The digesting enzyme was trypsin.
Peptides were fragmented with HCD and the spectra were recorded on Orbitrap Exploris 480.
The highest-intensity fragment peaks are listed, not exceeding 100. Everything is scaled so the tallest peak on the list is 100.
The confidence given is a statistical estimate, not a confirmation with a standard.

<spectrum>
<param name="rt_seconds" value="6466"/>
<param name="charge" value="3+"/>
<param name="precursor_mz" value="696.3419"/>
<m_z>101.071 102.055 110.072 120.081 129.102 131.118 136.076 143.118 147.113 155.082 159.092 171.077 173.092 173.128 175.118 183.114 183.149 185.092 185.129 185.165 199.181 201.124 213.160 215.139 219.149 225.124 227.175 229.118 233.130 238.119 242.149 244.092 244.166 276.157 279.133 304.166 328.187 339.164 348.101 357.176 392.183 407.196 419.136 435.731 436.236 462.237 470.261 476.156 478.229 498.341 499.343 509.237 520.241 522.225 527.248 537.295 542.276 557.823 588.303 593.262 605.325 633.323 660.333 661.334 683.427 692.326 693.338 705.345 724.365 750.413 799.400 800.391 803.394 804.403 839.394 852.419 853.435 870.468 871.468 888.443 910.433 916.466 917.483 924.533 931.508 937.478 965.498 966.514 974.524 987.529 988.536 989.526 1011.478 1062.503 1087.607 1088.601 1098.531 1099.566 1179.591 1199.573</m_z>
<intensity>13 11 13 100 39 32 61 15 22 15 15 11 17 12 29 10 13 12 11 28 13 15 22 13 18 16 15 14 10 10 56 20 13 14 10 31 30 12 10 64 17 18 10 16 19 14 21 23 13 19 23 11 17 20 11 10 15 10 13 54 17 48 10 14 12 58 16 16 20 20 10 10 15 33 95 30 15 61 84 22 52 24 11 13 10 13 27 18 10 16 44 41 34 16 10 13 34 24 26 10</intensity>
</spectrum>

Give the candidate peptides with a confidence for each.
LQDLYPSATSTAFVADMEK - 0.99

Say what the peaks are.
101.071 = immonium Q; 102.055 = immonium E; 120.081 = immonium F; 129.102 = y1-H2O; 136.076 = immonium Y; 147.113 = y1; 225.124 = b2-NH3; 242.149 = b2; 276.157 = y2; 339.164 = b3-H2O; 357.176 = b3; 392.183 = internal DLY; 407.196 = y3; 470.261 = b4; 520.241 = internal QDLY; 522.225 = y4; 593.262 = y5; 605.325 = a5; 633.323 = b5; 692.326 = y6; 799.400 = b7-H2O; 800.391 = b7-NH3; 839.394 = y7; 888.443 = b8; 910.433 = y8; 1011.478 = y9; 1199.573 = y11

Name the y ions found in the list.
y1, y2, y3, y4, y5, y6, y7, y8, y9 and y11.

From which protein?
Peptidase (RL4068, Q1MBX5, Rhizobium johnstonii), residues 33 to 51; the same sequence is also encoded elsewhere (other genes: 16).